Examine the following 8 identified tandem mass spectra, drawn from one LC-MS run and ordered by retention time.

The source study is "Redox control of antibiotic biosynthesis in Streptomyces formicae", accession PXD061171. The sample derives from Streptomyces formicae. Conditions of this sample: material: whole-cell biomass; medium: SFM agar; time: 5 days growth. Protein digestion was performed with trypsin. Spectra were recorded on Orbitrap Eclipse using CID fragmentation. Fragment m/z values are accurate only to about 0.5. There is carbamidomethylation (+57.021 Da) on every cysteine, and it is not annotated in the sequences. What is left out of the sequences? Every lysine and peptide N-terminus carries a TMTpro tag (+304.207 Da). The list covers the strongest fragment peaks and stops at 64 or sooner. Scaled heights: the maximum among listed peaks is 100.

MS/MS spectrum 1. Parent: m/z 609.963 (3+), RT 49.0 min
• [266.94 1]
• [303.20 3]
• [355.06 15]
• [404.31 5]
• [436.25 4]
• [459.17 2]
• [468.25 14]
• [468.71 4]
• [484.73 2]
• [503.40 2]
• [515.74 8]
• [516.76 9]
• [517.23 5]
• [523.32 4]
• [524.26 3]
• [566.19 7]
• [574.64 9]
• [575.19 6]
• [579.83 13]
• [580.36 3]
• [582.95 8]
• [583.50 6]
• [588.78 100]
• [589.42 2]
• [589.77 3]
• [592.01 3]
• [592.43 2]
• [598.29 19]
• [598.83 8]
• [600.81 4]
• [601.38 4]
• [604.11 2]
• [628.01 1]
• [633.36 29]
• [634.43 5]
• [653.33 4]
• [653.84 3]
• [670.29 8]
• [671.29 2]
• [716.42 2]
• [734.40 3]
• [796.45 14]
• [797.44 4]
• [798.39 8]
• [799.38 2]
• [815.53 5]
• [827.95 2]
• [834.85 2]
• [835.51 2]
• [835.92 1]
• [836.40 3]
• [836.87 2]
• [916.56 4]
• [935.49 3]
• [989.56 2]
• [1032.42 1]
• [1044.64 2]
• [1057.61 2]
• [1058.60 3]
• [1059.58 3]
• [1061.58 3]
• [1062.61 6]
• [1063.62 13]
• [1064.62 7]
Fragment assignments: b1 (404.31), y4 (436.25), y8++ (468.25), b6++ (515.74), y9++ (516.76), y5 (523.32), b7++ (579.83), y10++ (598.29), b3 (633.36), b3 isotope (634.43), y6 (670.29), y6 isotope (671.29), b4 (796.45), b4 isotope (797.44), y7 (798.39), y7 isotope (799.38), y8 (935.49)
Best candidate: VNDYPHQFSGGM[Oxidation]R - very strong, 99%
Molecular formula: C73[13C]7H119N21[15N]2O24S
Bond coverage: 8 of 12
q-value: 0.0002
Protein: Oligopeptide transport system permease protein OppB (KY5_5214, A0A291QF49)
Protein positions: 169-181
Protein's organism: Streptomyces formicae

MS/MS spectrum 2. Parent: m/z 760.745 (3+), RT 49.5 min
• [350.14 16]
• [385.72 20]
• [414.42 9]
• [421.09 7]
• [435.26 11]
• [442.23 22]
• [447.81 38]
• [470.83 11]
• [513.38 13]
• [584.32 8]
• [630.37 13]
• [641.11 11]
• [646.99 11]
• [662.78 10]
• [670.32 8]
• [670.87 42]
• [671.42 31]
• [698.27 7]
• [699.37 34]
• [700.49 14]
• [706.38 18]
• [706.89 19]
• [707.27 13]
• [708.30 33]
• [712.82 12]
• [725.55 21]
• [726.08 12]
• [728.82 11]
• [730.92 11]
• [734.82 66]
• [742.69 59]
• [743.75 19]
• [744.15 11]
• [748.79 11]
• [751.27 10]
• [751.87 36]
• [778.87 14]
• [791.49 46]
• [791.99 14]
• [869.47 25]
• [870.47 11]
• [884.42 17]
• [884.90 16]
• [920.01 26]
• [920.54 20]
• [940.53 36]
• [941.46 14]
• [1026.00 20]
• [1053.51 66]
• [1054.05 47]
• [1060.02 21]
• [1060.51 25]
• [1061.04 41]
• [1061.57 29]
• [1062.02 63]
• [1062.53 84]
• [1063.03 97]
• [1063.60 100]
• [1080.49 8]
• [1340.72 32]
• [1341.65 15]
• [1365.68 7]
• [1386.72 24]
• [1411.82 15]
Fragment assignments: b4++ (350.14), b5++ (385.72), b6++ (435.26), b1 (442.23), y9+++ or y5++ (447.81), b7++ (470.83), b2 (513.38), b3 (584.32), y9++ (670.87), b4 (699.37), b4 isotope (700.49), y10++ (706.38), y12++ (791.49), b6 (869.47), b6 isotope (870.47), y14++ (884.42), y15++ (920.01), b7 (940.53), b7 isotope (941.46), b15++ (1053.51), y7-NH3 (1063.60), y7 (1080.49), y9 (1340.72), y9 isotope (1341.65), b11 (1386.72), y10 (1411.82)
Best candidate: HAADAVAPYADTAKDR - very strong, 99%
Molecular formula: C87[13C]14H160N24[15N]4O31
Bond coverage: 10 of 15
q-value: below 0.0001
Protein: Cys-tRNA(Pro) deacylase YbaK (KY5_4088c, A0A291QC71)
Protein positions: 20-35
Protein's organism: Streptomyces formicae

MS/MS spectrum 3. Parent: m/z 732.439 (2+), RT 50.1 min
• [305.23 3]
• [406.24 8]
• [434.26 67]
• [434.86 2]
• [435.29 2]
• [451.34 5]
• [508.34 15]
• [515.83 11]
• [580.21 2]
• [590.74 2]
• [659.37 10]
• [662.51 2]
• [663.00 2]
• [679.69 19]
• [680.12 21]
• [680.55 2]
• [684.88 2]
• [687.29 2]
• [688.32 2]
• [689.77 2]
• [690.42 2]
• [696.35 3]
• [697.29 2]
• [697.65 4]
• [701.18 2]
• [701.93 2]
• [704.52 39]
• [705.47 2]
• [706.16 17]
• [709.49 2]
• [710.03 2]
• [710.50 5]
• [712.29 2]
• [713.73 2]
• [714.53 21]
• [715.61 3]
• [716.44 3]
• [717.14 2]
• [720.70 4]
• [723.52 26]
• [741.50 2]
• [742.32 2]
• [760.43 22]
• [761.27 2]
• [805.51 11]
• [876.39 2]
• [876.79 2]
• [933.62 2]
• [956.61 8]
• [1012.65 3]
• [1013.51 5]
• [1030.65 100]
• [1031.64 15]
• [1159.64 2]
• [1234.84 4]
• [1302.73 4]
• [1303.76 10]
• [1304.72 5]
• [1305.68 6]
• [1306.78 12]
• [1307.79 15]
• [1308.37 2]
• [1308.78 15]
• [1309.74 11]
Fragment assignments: a1 (406.24), b1 (434.26), y1 (451.34), y2 (508.34), y8++ (515.83), b4 (659.37), y4 (704.52), y4 isotope (705.47), parent-H2O++ (723.52), b5 (760.43), b5 isotope (761.27), y5 (805.51), b7 (956.61), y8-H2O (1012.65), y8 (1030.65), y8 isotope (1031.64)
Best candidate: EPGATPVGK - very strong, 99%
Molecular formula: C53[13C]14H112N12[15N]4O19
Bond coverage: 5 of 8
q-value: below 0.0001
Protein: Thymidylate kinase (tmk, A0A291QD58)
Protein positions: 545-553
Protein's organism: Streptomyces formicae

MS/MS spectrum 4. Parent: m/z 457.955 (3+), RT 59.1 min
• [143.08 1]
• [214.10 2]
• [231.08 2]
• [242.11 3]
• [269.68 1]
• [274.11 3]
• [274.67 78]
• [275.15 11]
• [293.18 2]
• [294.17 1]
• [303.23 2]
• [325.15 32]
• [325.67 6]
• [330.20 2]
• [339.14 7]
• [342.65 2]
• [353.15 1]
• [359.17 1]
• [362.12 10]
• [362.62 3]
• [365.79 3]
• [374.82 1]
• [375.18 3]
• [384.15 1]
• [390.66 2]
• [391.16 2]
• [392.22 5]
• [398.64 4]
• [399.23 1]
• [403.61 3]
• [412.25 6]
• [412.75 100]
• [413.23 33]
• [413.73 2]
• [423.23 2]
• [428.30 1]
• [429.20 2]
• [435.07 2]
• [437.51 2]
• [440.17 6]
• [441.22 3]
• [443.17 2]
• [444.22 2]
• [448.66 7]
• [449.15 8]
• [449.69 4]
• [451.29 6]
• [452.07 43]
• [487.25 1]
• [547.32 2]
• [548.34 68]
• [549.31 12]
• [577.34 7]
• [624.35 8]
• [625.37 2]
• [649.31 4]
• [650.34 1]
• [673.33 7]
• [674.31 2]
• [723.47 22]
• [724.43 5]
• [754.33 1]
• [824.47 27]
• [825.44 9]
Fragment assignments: y2++ (274.67), y3++ (325.15), b1 or b4++ (362.12), y4-H2O++ (365.79), b5++ (412.75), y1 (451.29), parent-H2O+++ (452.07), y2 (548.34), y2 isotope (549.31), b3 (624.35), b3 isotope (625.37), y3 (649.31), y3 isotope (650.34), b4 (723.47), b4 isotope (724.43), b5 (824.47), b5 isotope (825.44)
Best candidate: GYVVTPK - very strong, 99%
Molecular formula: C52[13C]14H108N10[15N]4O16
Bond coverage: 4 of 6
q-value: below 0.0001
Protein: N-acetylmuramoyl-L-alanine amidase (KY5_7686c, A0A291QMJ0)
Protein positions: 562-568
Protein's organism: Streptomyces formicae

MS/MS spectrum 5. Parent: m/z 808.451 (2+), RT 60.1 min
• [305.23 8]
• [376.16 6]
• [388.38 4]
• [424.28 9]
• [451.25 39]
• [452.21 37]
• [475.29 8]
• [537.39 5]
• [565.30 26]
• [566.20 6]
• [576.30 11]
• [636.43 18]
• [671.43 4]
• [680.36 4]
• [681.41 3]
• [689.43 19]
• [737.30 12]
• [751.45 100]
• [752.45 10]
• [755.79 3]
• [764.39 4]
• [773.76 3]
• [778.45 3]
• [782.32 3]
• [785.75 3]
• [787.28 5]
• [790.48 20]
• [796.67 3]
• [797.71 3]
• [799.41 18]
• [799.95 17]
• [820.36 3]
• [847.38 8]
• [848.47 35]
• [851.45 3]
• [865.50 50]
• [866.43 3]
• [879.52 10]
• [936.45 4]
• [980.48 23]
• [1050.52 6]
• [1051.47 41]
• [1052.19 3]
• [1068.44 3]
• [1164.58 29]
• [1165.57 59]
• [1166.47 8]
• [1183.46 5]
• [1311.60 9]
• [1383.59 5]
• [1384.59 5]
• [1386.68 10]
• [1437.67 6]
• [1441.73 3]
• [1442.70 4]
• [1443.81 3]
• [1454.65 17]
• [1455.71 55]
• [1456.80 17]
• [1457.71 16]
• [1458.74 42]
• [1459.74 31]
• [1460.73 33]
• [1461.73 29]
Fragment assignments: a1 (424.28), y1 (451.25), a2 (537.39), b2 (565.30), b3 (636.43), y3 (680.36), y4 (737.30), b4 (751.45), b4 isotope (752.45), parent-H2O++ (799.41), y5-H2O (847.38), a5 (851.45), y5 (865.50), y5 isotope (866.43), b5 (879.52), b6 (936.45), y6 (980.48), b7 (1050.52), y7 (1051.47), y8 (1164.58), b8 (1165.57), b8 isotope (1166.47)
Best candidate: FIADQGNDK - very strong, 99%
Molecular formula: C59[13C]14H116N14[15N]4O22
Bond coverage: 8 of 8
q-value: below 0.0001
Protein: ABC transport protein BldKB (KY5_5222c, A0A291QEL2)
Protein positions: 304-312
Protein's organism: Streptomyces formicae

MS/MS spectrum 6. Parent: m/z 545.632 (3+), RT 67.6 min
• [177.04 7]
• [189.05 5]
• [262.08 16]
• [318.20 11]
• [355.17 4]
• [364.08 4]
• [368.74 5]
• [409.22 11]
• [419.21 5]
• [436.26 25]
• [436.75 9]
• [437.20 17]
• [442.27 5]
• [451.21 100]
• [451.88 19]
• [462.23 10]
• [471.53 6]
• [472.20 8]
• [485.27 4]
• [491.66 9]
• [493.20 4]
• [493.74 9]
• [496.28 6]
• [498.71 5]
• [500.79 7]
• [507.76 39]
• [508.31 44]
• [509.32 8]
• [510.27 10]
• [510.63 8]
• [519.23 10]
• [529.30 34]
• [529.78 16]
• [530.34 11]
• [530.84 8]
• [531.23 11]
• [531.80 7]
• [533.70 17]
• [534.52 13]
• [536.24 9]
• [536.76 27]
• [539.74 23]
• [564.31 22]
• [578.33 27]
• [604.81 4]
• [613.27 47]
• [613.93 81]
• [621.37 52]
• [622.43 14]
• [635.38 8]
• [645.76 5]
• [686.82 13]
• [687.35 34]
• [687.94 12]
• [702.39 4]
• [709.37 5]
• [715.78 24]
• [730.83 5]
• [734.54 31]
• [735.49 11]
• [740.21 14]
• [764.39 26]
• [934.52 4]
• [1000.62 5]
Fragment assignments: b4++ (318.20), y7++ (436.26), b6-H2O++ (442.27), b6++ (451.21), y8++ (500.79), b7++ (507.76), y4 (508.31), y4 isotope (509.32), y9++ (529.30), parent-H2O+++ (539.74), b8++ (564.31), b3 (578.33), y5 (621.37), y5 isotope (622.43), b4 (635.38), b9++ (645.76), b10++ (702.39), b11++ (730.83), y6 (734.54), y6 isotope (735.49), b5 (764.39), y8 (1000.62)
Best candidate: TGDGEHLLYLGR - very strong, 99%
Molecular formula: C66[13C]7H116N18[15N]2O22
Bond coverage: 9 of 11
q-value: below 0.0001
Protein: Putative transferase (KY5_0157c, A0A291Q0Z8)
Protein positions: 212-223
Protein's organism: Streptomyces formicae

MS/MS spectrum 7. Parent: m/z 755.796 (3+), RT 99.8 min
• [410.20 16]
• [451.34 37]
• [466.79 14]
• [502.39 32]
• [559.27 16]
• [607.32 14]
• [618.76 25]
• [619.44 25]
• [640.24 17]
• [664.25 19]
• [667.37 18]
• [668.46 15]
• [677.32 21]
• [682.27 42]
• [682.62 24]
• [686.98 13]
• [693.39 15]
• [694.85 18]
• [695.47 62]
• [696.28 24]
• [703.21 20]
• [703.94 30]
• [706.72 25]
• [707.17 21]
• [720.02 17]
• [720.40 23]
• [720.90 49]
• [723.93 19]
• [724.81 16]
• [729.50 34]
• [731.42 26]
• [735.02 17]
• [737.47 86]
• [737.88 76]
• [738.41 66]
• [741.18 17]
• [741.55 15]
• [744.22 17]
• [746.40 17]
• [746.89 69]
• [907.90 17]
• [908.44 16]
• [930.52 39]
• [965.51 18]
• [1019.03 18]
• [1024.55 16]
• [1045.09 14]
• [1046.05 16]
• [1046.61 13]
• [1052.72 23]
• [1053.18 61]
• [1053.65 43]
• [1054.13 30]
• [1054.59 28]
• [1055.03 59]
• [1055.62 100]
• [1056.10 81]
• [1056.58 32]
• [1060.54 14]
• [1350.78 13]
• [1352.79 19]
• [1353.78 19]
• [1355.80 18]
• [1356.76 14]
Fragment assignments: b8++ (502.39), b9++ (559.27), y2 (607.32), y3 (664.25), y10++ (667.37), b4 (677.32), y11++ (723.93), y16++ (930.52), y6 (965.51), b16++ (1046.05)
Best candidate: TTVAAALALALATEGKR - strong, 90%
Molecular formula: C88[13C]14H179N23[15N]4O29
Bond coverage: 10 of 16
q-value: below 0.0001

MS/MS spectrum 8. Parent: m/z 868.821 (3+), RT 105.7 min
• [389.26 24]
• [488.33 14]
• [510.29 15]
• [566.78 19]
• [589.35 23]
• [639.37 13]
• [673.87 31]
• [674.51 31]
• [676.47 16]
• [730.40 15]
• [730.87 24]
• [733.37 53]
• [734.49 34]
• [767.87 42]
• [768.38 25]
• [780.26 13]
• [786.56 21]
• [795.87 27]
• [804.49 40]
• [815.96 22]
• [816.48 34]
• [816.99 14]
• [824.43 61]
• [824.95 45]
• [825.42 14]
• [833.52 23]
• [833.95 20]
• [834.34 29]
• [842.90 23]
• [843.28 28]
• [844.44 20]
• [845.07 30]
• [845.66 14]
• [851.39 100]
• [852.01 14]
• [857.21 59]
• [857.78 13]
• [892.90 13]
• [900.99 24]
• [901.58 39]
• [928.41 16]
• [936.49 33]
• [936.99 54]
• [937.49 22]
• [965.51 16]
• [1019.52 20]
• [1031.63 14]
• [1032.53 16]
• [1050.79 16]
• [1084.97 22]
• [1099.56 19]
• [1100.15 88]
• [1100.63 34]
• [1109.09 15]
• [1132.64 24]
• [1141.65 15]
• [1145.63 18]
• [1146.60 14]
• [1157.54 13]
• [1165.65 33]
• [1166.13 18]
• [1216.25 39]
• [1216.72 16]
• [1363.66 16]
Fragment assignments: y3 (389.26), y4 (488.33), y5 (589.35), y6 (676.47), b12++ (730.87), y7 (733.37), y8 (804.49), b14++ (815.96), b16++ (900.99), b17++ (936.99), b18++ (965.51), b8 (1019.52), y11 (1031.63), b21-H2O++ (1099.56), b21++ (1109.09), b9 (1132.64), y12 (1145.63), y12 isotope (1146.60), b22++ (1165.65)
Best candidate: SGVDLTAALDVLNGGLAGSTVLTR - strong, 90%
Molecular formula: C106[13C]7H195N29[15N]2O38
Bond coverage: 12 of 23
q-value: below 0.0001
Protein: 2-hydroxy-3-oxopropionate reductase (KY5_6538c, A0A291QJ68)
Protein positions: 198-221
Protein's organism: Streptomyces formicae